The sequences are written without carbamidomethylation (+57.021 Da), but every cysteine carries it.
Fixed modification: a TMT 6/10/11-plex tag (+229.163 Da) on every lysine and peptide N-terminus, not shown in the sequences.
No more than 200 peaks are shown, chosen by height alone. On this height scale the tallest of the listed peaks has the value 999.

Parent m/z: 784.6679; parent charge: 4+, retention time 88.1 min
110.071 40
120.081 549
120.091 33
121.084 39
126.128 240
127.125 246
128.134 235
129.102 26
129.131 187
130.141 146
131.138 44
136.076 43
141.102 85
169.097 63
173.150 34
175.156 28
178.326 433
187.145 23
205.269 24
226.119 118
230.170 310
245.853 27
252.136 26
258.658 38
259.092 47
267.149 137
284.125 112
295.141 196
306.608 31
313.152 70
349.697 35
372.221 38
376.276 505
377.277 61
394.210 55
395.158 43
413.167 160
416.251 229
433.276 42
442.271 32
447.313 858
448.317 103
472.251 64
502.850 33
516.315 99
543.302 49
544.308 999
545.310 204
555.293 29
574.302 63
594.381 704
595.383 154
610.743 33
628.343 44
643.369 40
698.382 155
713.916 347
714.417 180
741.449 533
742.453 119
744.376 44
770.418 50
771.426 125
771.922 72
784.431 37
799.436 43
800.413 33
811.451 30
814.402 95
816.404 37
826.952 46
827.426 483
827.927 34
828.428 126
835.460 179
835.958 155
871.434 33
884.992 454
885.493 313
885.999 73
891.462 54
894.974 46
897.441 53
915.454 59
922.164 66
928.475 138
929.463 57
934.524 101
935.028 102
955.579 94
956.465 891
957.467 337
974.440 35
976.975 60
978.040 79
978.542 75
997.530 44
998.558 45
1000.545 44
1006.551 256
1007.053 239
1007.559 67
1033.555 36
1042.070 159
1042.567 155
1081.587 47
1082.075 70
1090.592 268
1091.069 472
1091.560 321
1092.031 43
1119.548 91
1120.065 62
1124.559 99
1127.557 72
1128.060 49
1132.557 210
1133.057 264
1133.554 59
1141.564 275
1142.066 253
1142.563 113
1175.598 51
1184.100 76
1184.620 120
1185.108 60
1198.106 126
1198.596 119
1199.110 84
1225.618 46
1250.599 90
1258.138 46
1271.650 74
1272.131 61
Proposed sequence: WQPGEEPAGSVVQDSRLDTIFFAK (very high)
Calculated mass: 3134.6442 Da
Mass error: -0.6 ppm
Explained intensity: 79%
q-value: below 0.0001
Measured neutral mass: 3134.642 Da
Residues the ladder does not order: P3-G4, S15-R16, L17-D18
Ion assignments:
immonium F: 120.081
immonium F isotope: 121.084
reporter: 126.128
reporter: 127.125
reporter: 128.134
reporter: 129.131
reporter: 130.141
reporter: 131.138
int PA-CO: 141.102
int PA: 169.097
int QP: 226.119
tag ion: 230.170
int EE: 259.092
int FF-CO: 267.149
int PGE: 284.125
int FF: 295.141
int PAGS: 313.152
y1: 376.276
y1 isotope: 377.277
int PGEE: 413.167
b1: 416.251
y2: 447.313
y2 isotope: 448.317
int DSRL: 472.251
a2: 516.315
b2: 544.308
b2 isotope: 545.310
y3: 594.381
y3 isotope: 595.383
b4: 698.382
y10^2+: 713.916
y10^2+ isotope: 714.417
y4: 741.449
y4 isotope: 742.453
y19^3+: 770.418
y11^2+: 771.426
y11^2+ isotope: 771.922
y12-NH3^2+: 826.952
b5: 827.426
b5 isotope: 828.428
y12^2+: 835.460
y12^2+ isotope: 835.958
y13^2+: 884.992
y13^2+ isotope: 885.493
y13^2+ 2nd isotope: 885.999
a6: 928.475
y14^2+: 934.524
y14^2+ isotope: 935.028
y6: 955.579
b6: 956.465
b6 isotope: 957.467
b16^2+: 976.975
y15^2+: 978.040
y15^2+ isotope: 978.542
y16^2+: 1006.551
y16^2+ isotope: 1007.053
y16^2+ 2nd isotope: 1007.559
y17-NH3^2+: 1033.555
y17^2+: 1042.070
y17^2+ isotope: 1042.567
y18-H2O^2+: 1081.587
y18-NH3^2+: 1082.075
y18^2+: 1090.592
b8: 1124.559
b19-H2O^2+: 1132.557
b19-H2O^2+ isotope: 1133.057
b19-H2O^2+ 2nd isotope: 1133.554
b19^2+: 1141.564
b19^2+ isotope: 1142.066
b19^2+ 2nd isotope: 1142.563
b20^2+: 1198.106
b10-H2O: 1250.599
b21^2+: 1271.650

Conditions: The sample derives from Homo sapiens. Conditions of this sample: material: cultured cells. Proteins were proteolysed with trypsin. Instrument: Orbitrap Fusion Lumos, HCD.